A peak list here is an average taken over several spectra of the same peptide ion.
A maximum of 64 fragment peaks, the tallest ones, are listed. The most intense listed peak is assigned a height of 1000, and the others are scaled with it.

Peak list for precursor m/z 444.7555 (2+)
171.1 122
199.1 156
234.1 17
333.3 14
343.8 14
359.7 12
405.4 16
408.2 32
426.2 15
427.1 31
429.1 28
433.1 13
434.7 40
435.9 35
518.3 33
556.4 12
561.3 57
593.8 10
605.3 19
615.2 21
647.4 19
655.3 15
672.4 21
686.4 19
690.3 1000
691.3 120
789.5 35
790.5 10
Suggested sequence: VVEDLVSK
Reliability: almost certain
Modifications: none | Monoisotopic mass: 887.4964 Da | Explained intensity: 82% | Species: Schizosaccharomyces pombe
Fragment matches: 171.1 [a2]; 199.1 [b2]; 234.1 [y2]; 429.1 [y4-NH3]; 561.3 [y5]; 655.3 [b6]; 672.4 [y6-H2O]; 690.3 [y6]; 691.3 [y6 iso1]; 789.5 [y7]; 790.5 [y7 iso1]

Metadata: The sample is from Schizosaccharomyces pombe. MS/MS fragmentation: CID. Expect fragment mass errors of up to 0.5 m/z.